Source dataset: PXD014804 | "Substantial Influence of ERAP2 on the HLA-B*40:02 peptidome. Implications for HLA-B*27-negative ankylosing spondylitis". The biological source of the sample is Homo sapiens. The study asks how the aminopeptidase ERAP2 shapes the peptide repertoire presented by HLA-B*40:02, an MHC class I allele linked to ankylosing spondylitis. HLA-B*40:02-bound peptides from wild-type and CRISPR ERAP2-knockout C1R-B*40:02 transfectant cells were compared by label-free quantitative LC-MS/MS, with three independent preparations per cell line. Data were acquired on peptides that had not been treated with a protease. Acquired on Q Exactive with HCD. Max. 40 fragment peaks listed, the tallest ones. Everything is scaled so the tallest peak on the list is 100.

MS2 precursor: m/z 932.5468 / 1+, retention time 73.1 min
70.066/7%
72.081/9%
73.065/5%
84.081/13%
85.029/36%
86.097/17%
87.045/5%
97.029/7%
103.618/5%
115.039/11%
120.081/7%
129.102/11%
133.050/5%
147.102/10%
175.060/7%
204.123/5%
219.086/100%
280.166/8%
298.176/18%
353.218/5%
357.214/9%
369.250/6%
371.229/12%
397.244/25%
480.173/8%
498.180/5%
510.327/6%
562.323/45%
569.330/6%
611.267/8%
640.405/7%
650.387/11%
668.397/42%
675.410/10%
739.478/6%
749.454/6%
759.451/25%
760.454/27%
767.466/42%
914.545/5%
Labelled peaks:
m/z 562.323: y5
m/z 675.410: y6 +L
m/z 371.229: b3 +KEL
m/z 569.330: b5 +PT
m/z 668.397: b6 +V
m/z 767.466: b7 +V
m/z 650.387: b6-H2O
m/z 749.454: b7-H2O
m/z 640.405: a6
m/z 280.166: internal-PTV-H2O
m/z 298.176: internal-PTV
m/z 397.244: internal-PTVV
m/z 70.066: imm P
m/z 72.081: imm V
m/z 84.081: imm K-NH3
m/z 86.097: imm L/I
m/z 120.081: imm F
Sequences that fit:
1. KELPTVVF, 99%
Mods: none
Calculated monoisotopic mass: 931.5379 Da
Precursor mass error: +1.8 ppm
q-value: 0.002
Measured neutral mass: 931.540 Da